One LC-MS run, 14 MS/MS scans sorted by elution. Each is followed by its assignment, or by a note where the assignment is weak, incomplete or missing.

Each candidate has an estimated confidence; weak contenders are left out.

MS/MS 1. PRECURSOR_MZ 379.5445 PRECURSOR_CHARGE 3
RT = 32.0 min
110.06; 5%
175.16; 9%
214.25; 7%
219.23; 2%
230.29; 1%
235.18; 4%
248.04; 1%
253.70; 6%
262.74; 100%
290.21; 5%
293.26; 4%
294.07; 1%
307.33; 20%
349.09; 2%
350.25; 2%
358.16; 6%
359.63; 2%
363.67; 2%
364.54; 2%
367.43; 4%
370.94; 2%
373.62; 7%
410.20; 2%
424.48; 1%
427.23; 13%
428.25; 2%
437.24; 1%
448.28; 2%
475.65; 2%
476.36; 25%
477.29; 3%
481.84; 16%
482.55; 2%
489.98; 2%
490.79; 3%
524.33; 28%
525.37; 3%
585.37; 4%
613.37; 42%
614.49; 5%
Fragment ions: 110.06 is Imm-H, 175.16 is y(1), 214.25 is y(3) 2+, 262.74 is y(4) 2+, 290.21 is y(2), 307.33 is b(3) 2+, 427.23 is y(3), 428.25 is y(3) isotope, 476.36 is b(2), 477.29 is b(2) isotope, 481.84 is b(6) 2+, 524.33 is y(4), 525.37 is y(4) isotope, 585.37 is a(3), 613.37 is b(3), 614.49 is b(3) isotope
Proposed sequence: [+229.1629]-FVHPHDR
How sure: 85%
Chemical formula: C49[13C]4H78N15[15N]O12
Theoretical neutral mass: 1135.6090 Da
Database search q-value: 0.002
Measured neutral mass: 1135.612 Da

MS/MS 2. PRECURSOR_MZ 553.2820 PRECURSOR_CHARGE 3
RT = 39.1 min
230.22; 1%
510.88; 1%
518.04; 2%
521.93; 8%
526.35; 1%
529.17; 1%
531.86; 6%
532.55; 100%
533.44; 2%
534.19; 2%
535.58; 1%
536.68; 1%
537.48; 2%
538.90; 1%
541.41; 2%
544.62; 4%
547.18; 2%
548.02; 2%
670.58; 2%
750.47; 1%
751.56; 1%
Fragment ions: none made
Proposed sequence: not identified
Measured neutral mass: 1656.824 Da

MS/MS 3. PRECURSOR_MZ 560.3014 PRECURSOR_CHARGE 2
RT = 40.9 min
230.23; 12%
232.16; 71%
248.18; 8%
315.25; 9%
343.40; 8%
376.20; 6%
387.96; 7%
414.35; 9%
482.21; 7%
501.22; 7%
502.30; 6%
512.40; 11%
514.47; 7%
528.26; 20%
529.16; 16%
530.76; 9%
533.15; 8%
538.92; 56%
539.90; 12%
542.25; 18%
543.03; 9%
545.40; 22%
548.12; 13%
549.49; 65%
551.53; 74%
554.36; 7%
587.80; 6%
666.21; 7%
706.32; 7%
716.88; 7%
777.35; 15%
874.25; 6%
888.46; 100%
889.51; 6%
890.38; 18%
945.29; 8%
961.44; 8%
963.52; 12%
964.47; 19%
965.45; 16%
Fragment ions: 232.16 is y(2), 315.25 is a(1), 343.40 is b(1), 414.35 is b(2), 501.22 is b(3), 548.12 is y(5), 551.53 is precursor-H2O 2+, 554.36 is b(4)-H2O, 706.32 is y(7), 777.35 is y(8), 888.46 is b(7), 889.51 is b(7) isotope
Proposed sequence: [+229.1629]-LASASNDGR
How sure: 85%
Chemical formula: C42[13C]4H79N14[15N]O17
Theoretical neutral mass: 1118.5883 Da
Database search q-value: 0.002
Measured neutral mass: 1118.588 Da

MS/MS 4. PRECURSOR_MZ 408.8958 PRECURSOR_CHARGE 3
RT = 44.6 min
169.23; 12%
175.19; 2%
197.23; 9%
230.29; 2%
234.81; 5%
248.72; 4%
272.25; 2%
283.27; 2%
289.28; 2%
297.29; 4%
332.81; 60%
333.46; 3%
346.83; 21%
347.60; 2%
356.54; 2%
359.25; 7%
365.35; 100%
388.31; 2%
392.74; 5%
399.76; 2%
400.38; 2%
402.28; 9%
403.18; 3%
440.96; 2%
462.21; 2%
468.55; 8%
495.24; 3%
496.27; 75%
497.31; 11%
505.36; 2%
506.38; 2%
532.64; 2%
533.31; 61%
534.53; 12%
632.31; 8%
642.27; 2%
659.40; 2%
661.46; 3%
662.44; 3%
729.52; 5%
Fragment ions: none made
Proposed sequence: no confident match
Measured neutral mass: 1223.666 Da

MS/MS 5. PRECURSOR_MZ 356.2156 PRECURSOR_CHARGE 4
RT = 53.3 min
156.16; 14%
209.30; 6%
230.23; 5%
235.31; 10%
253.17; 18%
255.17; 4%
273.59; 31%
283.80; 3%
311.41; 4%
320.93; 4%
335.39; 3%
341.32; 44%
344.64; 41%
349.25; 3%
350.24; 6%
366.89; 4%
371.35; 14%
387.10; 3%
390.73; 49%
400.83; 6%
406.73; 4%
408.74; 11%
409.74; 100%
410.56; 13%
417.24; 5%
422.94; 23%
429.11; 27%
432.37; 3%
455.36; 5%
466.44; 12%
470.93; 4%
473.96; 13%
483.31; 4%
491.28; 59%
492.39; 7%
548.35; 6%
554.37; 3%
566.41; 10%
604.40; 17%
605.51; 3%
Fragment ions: none made
Proposed sequence: unknown
Measured neutral mass: 1420.833 Da

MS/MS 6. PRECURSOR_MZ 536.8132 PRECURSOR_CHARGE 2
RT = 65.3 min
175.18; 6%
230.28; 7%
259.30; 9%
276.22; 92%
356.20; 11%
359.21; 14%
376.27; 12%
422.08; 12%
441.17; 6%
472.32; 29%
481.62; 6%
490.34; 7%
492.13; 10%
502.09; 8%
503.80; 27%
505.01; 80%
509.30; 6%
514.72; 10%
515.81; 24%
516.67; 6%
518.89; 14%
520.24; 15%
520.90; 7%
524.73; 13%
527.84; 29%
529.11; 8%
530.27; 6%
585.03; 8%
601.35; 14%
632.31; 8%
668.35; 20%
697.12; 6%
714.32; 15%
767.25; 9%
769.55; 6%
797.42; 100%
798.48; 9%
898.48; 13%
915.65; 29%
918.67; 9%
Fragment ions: 175.18 is y(1), 276.22 is y(2), 359.21 is b(1), 472.32 is b(2), 527.84 is precursor-H2O 2+, 601.35 is y(5), 668.35 is b(4), 714.32 is y(6), 797.42 is b(5), 798.48 is b(5) isotope, 898.48 is b(6)
Proposed sequence: [+229.1629]-ELPVETR
How sure: 95%
Chemical formula: C44[13C]4H82N11[15N]O15
Theoretical neutral mass: 1071.6127 Da
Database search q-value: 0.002
Measured neutral mass: 1071.612 Da

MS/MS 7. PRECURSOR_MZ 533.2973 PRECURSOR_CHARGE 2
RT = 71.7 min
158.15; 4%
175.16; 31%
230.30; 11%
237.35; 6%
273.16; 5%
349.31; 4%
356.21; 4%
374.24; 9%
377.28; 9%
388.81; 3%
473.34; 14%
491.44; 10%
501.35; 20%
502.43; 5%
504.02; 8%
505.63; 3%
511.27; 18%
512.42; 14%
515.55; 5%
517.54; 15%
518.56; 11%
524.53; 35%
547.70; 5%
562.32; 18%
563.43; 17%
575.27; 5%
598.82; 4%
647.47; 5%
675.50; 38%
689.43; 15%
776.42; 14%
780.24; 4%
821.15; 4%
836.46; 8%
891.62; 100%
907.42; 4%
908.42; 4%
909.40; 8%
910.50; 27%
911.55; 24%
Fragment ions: 158.15 is y(1)-NH3, 175.16 is y(1), 273.16 is y(2)-NH3, 349.31 is a(1), 374.24 is y(3)-NH3, 377.28 is b(1), 473.34 is b(2)-H2O, 491.44 is b(2), 524.53 is precursor-H2O 2+, 562.32 is b(3), 575.27 is y(5), 647.47 is a(4), 675.50 is b(4), 689.43 is y(6), 776.42 is b(5), 891.62 is b(6)
Proposed sequence: [+229.1629]-FNAITDR
How sure: 95%
Chemical formula: C44[13C]4H77N12[15N]O14
Theoretical neutral mass: 1064.5817 Da
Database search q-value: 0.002
Measured neutral mass: 1064.580 Da

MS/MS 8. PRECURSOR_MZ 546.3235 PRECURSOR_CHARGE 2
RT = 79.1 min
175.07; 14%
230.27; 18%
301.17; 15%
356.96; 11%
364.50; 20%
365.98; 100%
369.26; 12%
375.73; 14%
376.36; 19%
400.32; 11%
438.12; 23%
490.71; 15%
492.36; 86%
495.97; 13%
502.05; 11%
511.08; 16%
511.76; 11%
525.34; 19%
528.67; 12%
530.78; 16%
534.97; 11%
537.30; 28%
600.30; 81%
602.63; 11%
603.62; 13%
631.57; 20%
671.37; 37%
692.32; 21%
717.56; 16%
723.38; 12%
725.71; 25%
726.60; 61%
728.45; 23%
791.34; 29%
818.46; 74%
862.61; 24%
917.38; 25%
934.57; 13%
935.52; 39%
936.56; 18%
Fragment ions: 175.07 is y(1), 301.17 is b(1), 400.32 is b(2), 492.36 is y(4), 537.30 is precursor-H2O 2+, 600.30 is b(4), 671.37 is b(5), 692.32 is y(6), 791.34 is y(7), 818.46 is b(6), 917.38 is b(7)
Proposed sequence: [+229.1629]-AVAEAFVR
How sure: 90%
Chemical formula: C47[13C]4H83N12[15N]O13
Theoretical neutral mass: 1090.6338 Da
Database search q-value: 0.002
Measured neutral mass: 1090.632 Da

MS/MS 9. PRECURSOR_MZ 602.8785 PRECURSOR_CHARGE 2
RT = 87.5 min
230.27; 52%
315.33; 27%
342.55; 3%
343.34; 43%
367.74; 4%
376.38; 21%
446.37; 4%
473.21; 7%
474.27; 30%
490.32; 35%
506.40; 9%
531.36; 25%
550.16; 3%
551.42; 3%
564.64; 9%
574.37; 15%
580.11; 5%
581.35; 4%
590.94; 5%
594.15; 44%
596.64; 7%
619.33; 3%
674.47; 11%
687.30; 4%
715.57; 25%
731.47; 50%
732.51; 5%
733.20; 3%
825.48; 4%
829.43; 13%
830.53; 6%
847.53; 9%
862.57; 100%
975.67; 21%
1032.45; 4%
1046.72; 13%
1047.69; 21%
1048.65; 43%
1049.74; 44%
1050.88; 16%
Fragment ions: 315.33 is a(1), 343.34 is b(1), 376.38 is y(1), 446.37 is a(2), 474.27 is b(2), 490.32 is y(2), 531.36 is b(3), 574.37 is a(4), 594.15 is precursor-H2O 2+, 674.47 is y(4), 715.57 is b(5), 731.47 is y(5), 732.51 is y(5) isotope, 829.43 is b(6), 830.53 is b(6) isotope, 862.57 is y(6)
Proposed sequence: [+229.1629]-IMGAINK[+229.1629]
How sure: 75%
Measured neutral mass: 1203.742 Da

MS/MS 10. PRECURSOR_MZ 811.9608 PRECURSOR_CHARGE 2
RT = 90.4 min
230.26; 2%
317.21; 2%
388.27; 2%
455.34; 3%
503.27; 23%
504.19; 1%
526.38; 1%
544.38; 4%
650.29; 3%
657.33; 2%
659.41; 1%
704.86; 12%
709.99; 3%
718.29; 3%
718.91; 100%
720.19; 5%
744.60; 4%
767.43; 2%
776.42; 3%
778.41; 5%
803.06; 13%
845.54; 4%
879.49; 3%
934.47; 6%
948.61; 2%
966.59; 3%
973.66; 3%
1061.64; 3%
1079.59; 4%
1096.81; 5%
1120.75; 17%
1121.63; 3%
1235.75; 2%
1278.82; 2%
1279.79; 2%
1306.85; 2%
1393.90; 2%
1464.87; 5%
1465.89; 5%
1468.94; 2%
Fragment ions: none made
Proposed sequence: none found
Measured neutral mass: 1621.907 Da

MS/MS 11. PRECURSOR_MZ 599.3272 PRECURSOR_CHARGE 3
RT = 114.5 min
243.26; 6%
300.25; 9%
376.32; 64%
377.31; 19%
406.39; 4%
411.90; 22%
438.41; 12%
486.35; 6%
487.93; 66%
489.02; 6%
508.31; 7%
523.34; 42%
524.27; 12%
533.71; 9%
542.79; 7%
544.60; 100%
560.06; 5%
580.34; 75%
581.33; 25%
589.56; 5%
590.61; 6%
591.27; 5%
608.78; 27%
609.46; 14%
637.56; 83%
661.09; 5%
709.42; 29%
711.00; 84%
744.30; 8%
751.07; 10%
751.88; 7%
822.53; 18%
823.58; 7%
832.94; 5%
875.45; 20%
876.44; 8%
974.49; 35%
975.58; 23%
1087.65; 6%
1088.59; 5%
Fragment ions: 376.32 is y(1), 377.31 is y(1) isotope, 411.90 is y(5) 2+, 438.41 is b(6) 2+, 487.93 is b(7) 2+, 523.34 is y(2), 524.27 is y(2) isotope, 544.60 is b(8) 2+, 580.34 is y(3), 581.33 is y(3) isotope, 608.78 is b(9) 2+, 637.56 is b(10) 2+, 661.09 is y(10)-H2O 2+, 709.42 is y(4), 711.00 is b(11) 2+, 744.30 is b(5), 822.53 is y(5), 823.58 is y(5) isotope, 875.45 is b(6), 876.44 is b(6) isotope, 974.49 is b(7), 975.58 is b(7) isotope, 1087.65 is b(8), 1088.59 is b(8) isotope
Proposed sequence: [+229.1629]-VEGDNMVIEGFK[+229.1629]
How sure: 99%
Chemical formula: C74[13C]8H132N16[15N]2O24S
Theoretical neutral mass: 1794.9592 Da
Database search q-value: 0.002
Measured neutral mass: 1794.960 Da

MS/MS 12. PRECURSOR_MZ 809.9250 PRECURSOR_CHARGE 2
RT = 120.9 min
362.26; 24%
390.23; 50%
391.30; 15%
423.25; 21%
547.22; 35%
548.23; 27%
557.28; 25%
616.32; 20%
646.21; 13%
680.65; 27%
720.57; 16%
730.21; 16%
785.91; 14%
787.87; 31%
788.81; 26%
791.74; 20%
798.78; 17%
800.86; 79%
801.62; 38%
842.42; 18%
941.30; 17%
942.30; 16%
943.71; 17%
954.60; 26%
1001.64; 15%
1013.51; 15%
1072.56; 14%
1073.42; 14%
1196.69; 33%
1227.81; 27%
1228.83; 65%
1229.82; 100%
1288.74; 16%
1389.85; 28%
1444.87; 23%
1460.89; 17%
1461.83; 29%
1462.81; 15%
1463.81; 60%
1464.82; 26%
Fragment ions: 423.25 is y(3), 720.57 is b(4), 800.86 is precursor-H2O 2+, 954.60 is b(6), 1013.51 is y(8), 1196.69 is b(8), 1288.74 is y(10), 1444.87 is b(10)
Proposed sequence: [+229.1629]-TFQNSFLETFR
How sure: 75%
Measured neutral mass: 1617.835 Da

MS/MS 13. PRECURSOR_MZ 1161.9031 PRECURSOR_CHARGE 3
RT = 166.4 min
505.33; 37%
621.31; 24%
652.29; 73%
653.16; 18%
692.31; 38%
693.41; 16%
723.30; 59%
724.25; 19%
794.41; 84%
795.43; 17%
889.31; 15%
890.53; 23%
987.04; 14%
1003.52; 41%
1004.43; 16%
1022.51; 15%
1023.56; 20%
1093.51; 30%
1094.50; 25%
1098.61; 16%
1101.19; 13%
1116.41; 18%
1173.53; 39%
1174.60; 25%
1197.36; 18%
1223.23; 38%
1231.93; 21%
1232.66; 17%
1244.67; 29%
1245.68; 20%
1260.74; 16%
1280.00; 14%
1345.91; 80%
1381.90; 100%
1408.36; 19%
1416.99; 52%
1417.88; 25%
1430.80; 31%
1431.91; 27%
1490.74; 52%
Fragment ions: 505.33 is y(2), 621.31 is b(3), 652.29 is y(3), 653.16 is y(3) isotope, 692.31 is b(4), 693.41 is b(4) isotope, 723.30 is y(4), 724.25 is y(4) isotope, 794.41 is y(5), 795.43 is y(5) isotope, 890.53 is b(6), 1003.52 is b(7), 1004.43 is b(7) isotope, 1022.51 is y(7), 1093.51 is y(8), 1094.50 is y(8) isotope, 1173.53 is b(9), 1174.60 is b(9) isotope, 1231.93 is b(21) 2+ or y(21)-H2O 2+, 1244.67 is b(10), 1245.68 is b(10) isotope, 1280.00 is b(22)-H2O 2+, 1345.91 is b(23) 2+, 1416.99 is b(25) 2+, 1430.80 is b(12), 1431.91 is b(12) isotope
Proposed sequence: [+229.1629]-YVEAPTLGLAGEDEDEDDLEADIAAFEK[+229.1629]
How sure: 90%
Chemical formula: C147[13C]8H237N31[15N]2O57
Theoretical neutral mass: 3482.6870 Da
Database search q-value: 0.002
Measured neutral mass: 3482.687 Da

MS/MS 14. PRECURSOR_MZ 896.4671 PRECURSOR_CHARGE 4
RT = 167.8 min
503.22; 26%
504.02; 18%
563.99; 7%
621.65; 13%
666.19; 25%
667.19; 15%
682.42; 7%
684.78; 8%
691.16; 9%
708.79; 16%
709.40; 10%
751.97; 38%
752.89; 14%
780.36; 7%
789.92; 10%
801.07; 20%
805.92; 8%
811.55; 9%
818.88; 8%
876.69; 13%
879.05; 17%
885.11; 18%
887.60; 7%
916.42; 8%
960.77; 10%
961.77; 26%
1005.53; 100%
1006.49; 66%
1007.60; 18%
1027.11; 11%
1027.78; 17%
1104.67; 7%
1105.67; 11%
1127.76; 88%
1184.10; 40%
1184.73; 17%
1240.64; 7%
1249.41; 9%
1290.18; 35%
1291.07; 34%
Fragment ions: 503.22 is y(9) 2+, 666.19 is y(6) or y(12) 2+, 682.42 is b(4)-H2O, 818.88 is b(14) 2+, 961.77 is b(17) 2+, 1005.53 is y(9), 1006.49 is y(9) isotope, 1027.11 is b(18) 2+, 1104.67 is y(10), 1240.64 is b(10)
Proposed sequence: [+229.1629]-DLNQGIADALSATHLGDMAELLVPELPHEGAR
How sure: 90%
Chemical formula: C152[13C]4H253N42[15N]O51S
Theoretical neutral mass: 3581.8351 Da
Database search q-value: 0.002
Measured neutral mass: 3581.839 Da

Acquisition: The sample under study is from Paratrimastix pyriformis. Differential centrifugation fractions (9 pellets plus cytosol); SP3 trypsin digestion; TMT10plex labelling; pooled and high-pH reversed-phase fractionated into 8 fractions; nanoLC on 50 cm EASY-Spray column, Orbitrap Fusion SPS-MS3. Recorded for this sample: material: cells; tmt channels: differential centrifugation subcellular fractions (LOPIT). The peptides result from digestion with trypsin. Fragment spectra were generated by CID and measured on Orbitrap Fusion. Fragment masses are of low resolution, good to about 0.5 m/z.